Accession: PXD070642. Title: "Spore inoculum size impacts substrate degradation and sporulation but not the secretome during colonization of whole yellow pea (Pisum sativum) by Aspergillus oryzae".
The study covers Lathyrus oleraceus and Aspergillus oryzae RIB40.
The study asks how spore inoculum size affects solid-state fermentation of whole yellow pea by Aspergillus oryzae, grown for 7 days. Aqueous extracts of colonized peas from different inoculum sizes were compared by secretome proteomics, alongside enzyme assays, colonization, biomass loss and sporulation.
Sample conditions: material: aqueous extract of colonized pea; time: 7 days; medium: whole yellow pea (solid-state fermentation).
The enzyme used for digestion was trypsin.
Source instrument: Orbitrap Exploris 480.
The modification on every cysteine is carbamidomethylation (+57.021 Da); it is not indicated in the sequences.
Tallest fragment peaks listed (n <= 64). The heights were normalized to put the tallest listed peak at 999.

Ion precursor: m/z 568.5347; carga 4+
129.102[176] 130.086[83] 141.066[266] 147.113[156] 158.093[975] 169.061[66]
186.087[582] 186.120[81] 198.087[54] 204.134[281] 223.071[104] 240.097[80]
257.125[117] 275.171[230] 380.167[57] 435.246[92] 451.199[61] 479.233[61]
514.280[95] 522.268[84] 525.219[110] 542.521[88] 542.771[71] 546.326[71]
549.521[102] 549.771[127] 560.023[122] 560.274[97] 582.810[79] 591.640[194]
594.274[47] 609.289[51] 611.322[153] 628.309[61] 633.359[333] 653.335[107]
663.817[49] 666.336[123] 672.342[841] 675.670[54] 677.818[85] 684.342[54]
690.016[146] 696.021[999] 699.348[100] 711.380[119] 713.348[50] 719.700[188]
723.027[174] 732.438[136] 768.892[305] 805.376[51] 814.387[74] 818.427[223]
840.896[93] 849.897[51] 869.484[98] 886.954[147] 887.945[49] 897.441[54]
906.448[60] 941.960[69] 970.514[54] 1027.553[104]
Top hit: NAAGGQHVDSIGHGTHVSGTIAGK
Assignment confidence: near certain
Competing matches: -
Modified residues: none
Molecular formula: C94H151N33O33
Calculated mass: 2270.1152 Da
Error: -2.4 ppm
Backbone bonds with an ion: 17 of 23
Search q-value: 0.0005
Source protein: Alkaline protease 1 (alp1, P12547)
Measured neutral mass: 2270.110 Da
Cleavage: one end was not made by the enzyme
Residues whose order the peaks leave open: G5-Q6, S10-I11, G14-T15, H16-V17, G19-I21
What each peak is:
696.021  y22(3+)
158.093  a2
672.342  y21(3+)
186.087  b2
633.359  y7
768.892  y16(2+)
204.134  y2
275.171  y3
818.427  y17(2+)
591.640  y18(3+)
719.700  y23(3+)
129.102  y1-H2O
147.113  y1
611.322  y13(2+)
886.954  y18(2+)
711.380  y15(2+)
257.125  b3
653.335  y20(3+)
1027.553  y11
869.484  y9
514.280  y11(2+)
435.246  y9(2+)
522.268  y22(4+)
130.086  y1-NH3
186.120  y4-NH3(2+)
240.097  b3-NH3
582.810  y12(2+)
546.326  y6
169.061  b2-NH3
380.167  internal GGQH